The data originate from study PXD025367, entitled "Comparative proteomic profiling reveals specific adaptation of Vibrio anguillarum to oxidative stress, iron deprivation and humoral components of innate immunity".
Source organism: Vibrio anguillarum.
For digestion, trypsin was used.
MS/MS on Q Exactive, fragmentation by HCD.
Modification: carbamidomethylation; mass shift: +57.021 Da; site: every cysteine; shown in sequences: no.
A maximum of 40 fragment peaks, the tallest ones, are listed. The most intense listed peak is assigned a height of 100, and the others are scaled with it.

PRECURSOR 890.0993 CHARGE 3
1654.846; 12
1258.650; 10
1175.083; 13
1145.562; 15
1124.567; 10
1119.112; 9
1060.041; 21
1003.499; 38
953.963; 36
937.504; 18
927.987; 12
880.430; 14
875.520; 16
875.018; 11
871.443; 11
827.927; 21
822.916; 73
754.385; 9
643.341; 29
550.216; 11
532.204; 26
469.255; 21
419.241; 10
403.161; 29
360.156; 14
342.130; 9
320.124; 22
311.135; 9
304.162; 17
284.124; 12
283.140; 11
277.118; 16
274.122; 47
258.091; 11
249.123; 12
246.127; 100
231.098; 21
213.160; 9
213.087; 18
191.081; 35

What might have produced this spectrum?
[+43.0058]-FETEIVFDHINEVDFSQRPFR (probable)

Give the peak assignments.
191.081  b1
213.087  int. ET-18
213.160  int. IV
231.098  int. ET
320.124  b2
403.161  b3-18
419.241  y3
469.255  y7^2+
532.204  b4-18
550.216  b4
754.385  y12^2+
822.916  y13^2+
880.430  y14^2+
937.504  y7
953.963  y15^2+
1003.499  y16^2+
1060.041  y17^2+
1124.567  y18^2+
1175.083  y19^2+

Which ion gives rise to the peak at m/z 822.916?
At m/z 822.916: y13^2+, corresponding to the last 13 residues (HINEVDFSQRPFR), charge 2+.

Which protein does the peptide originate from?
Thioredoxin reductase (trxB, A0ABD4QUY8), residues 76 to 96.